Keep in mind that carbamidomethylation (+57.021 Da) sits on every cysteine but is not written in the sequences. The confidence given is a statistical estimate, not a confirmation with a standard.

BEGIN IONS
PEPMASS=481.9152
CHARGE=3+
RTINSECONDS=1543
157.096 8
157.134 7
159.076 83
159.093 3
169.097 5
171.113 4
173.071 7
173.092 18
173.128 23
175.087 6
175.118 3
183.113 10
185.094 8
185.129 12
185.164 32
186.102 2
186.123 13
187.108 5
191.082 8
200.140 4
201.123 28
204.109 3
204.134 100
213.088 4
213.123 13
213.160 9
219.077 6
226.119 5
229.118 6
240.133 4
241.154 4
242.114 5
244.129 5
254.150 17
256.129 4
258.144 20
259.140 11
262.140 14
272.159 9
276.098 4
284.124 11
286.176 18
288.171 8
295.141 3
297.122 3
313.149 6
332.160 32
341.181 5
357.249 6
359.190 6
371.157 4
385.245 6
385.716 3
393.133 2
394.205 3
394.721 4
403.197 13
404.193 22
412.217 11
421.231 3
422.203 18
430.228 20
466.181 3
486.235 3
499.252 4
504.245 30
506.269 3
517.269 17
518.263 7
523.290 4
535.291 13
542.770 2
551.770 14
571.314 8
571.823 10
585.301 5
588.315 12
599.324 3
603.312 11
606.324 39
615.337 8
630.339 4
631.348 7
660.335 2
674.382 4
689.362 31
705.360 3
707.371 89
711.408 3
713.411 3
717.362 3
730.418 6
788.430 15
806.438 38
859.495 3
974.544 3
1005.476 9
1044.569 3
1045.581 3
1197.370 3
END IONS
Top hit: IDLPDDTEEIKR
Estimated probability: 0.90
Mods: none
Chemical formula: C61H102N16O24
Intensity explained: 6%
Cleavages seen: 5 of 11
Matched peaks:
  175.118 y1
  200.140 y3-NH3 2+
  201.123 a2
  229.118 b2
  542.770 y9-H2O 2+
  551.770 y9 2+
  674.382 y5
  1005.476 y8

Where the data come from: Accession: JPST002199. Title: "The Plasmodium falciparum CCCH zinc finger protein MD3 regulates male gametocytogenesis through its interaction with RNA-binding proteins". Sample details: organism: Plasmodium falciparum. Peptides were produced with trypsin as the protease. Note that fragmentation was by HCD.